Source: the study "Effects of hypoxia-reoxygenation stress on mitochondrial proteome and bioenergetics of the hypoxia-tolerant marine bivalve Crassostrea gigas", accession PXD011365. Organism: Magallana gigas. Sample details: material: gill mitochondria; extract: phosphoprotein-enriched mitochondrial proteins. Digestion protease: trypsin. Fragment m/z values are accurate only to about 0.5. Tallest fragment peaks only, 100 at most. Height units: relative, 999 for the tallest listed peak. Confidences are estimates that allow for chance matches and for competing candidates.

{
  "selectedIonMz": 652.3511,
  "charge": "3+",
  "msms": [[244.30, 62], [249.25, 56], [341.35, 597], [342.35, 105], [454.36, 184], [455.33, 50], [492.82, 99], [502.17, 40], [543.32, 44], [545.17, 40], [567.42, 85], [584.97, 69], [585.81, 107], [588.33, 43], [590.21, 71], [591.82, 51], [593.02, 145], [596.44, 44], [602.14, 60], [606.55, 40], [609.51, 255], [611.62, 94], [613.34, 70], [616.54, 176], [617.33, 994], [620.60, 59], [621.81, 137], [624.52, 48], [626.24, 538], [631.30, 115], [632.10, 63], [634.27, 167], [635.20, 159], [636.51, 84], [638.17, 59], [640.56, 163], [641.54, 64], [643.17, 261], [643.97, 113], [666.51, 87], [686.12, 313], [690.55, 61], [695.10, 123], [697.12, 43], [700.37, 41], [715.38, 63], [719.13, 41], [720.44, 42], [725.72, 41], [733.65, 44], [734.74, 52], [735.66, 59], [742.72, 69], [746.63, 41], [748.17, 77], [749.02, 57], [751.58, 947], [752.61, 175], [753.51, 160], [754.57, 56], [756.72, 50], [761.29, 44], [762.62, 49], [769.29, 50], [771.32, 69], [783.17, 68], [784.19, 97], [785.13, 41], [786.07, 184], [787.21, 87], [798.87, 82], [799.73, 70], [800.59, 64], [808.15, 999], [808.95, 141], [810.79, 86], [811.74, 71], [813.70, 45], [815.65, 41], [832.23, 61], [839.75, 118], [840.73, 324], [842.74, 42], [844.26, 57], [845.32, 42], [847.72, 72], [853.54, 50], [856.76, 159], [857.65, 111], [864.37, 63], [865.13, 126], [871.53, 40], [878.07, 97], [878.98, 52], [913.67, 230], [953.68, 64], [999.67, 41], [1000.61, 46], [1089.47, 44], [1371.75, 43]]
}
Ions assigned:
ion	m/z
y3	341.35
y4	454.36
y5	567.42
y6	666.51
y9	953.68
b6	616.54
b7	715.38
b11	1089.47
b14++	695.10
b15++	751.58
b16++	808.15
b10-H2O++	492.82
b12-H2O++	593.02
b13-H2O++	636.51
b14-H2O++	686.12
y17++ or b17++	856.76
y4 isotope	455.33
Top hit: NEADSVVESASLSVIIPPK (0.90)
Mods: none | Molecular formula: C85H143N21O31 | Theoretical neutral mass: 1954.0259 Da | Mass error: +2.9 ppm | Share of listed intensity explained: 34% | Cleavages seen: 8 of 18 | Observed mass: 1954.031 Da | Stretches of unproven order: N1-V6, E8-A10, L12-S13, P17-K19